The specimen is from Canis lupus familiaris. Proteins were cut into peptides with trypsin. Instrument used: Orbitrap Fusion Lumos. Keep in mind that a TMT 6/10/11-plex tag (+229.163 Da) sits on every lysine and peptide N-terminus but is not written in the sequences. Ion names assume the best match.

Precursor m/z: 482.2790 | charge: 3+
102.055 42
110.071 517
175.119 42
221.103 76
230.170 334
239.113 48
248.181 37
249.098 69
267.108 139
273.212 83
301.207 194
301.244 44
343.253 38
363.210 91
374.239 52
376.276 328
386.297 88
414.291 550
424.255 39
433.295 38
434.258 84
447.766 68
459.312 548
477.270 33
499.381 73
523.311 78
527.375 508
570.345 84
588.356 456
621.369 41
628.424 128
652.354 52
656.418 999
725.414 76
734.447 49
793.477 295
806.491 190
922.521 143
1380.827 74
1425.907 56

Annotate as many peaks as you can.
y1 +K (376.276); y2 +M(+15.99) (523.311); y3 +E (652.354); b1 +A (301.207); b2 +L (414.291); b3 +I (527.375); b4 +E (656.418); b5 +H (793.477); b6 +E (922.521); y2-64 (459.312); y3-64 (588.356); y4-64 (725.414); a1 (273.212); a2 (386.297); a3 (499.381); a4 (628.424); EH-28 internal (239.113); EH-18 internal (249.098); EH internal (267.108); Imm-E (102.055); Imm-H (110.071); whole tag (230.170)

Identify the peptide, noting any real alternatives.
  ALIEHEM(+15.99)K (near certain, 99%)